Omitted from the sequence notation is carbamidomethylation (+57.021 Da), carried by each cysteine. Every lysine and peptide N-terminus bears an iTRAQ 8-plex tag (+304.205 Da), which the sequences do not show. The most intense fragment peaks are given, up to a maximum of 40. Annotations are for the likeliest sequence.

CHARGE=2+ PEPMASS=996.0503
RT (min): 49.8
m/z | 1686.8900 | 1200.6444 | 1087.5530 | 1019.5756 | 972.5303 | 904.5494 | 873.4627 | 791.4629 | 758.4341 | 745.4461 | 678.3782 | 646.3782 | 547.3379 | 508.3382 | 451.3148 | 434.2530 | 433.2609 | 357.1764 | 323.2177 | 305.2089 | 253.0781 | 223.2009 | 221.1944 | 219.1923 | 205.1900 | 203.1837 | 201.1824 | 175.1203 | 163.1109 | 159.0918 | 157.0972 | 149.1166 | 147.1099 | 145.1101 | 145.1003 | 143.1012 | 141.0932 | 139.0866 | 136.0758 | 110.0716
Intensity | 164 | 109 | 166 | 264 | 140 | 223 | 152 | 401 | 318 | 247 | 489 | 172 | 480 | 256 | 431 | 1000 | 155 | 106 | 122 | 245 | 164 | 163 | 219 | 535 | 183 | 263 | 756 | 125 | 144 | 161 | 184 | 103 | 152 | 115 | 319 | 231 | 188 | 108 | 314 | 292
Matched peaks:
451.3148 y1
508.3382 y2
758.4341 y4
873.4627 y5
972.5303 y6
1087.5530 y7
1200.6444 y8
434.2530 b1
547.3379 b2
678.3782 b3
791.4629 b4
904.5494 b5
1019.5756 b6
136.0758 imm(Y)
Peptide: EIMLLDVN[Deamidated]SYGK
Probability: 99%
Mods: deamidation on N8
Elemental formula: C75[13C]14H147N19[15N]2O27S
Calculated monoisotopic mass: 1990.0906 Da
Error: -2.3 ppm
Matched intensity: 46%
Cleavages seen: 10 of 11
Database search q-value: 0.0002
From protein: Gamma-interferon-inducible lysosomal thiol reductase (C7M84_018780, A0A423SGN1)
Location: 56-67
Protein's organism: Penaeus vannamei

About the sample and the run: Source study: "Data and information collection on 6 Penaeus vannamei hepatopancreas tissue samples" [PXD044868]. Sampled organism(s): Penaeus vannamei. The sample: material: hepatopancreas; treatment: white spot syndrome virus infection; time: 12 h post infection. The proteins underwent trypsin digestion. Spectra were acquired on Q Exactive HF.